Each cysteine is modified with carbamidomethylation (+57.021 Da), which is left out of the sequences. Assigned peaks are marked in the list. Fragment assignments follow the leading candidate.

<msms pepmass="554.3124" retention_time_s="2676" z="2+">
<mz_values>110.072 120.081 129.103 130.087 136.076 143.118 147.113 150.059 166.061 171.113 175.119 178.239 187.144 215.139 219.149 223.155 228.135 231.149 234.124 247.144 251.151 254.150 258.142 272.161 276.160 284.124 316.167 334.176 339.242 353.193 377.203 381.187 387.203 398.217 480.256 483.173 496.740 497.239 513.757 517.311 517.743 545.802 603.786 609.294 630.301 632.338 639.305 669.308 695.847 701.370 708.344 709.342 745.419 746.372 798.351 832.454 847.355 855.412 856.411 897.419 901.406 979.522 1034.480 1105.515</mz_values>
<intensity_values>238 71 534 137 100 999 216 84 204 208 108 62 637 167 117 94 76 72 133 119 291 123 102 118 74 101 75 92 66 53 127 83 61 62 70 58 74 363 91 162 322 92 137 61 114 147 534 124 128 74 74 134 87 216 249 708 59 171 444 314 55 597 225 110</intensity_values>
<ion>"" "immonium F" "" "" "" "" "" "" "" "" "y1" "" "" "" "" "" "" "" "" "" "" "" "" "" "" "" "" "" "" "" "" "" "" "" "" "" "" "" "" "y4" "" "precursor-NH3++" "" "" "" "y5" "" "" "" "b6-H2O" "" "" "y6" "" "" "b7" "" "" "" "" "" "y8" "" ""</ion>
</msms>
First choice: KFSLDQITR
Confidence: 99%
Mods: none
Elemental formula: C49H82N14O15
Calculated mass: 1106.6084 Da
Precursor mass error: +1.7 ppm
Matched intensity: 17%
Bond coverage: 6 of 8
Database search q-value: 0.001
Observed mass: 1106.610 Da
Probable co-eluting peptide: GITIATAHVEYETEK, 3+, precursor 554.62. Ions: 147.113: y1, 171.113: b2, 272.161: b3, 377.203: y3, 669.308: y5, 798.351: y6, 897.419: y7, 1034.480: y8, 1105.515: y9

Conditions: Material from Moorella thermoacetica ATCC 39073 was analysed. Recorded for this sample: strain: ATCC 39073. The digestion used trypsin. Instrument = Orbitrap Fusion Lumos; fragmentation = HCD.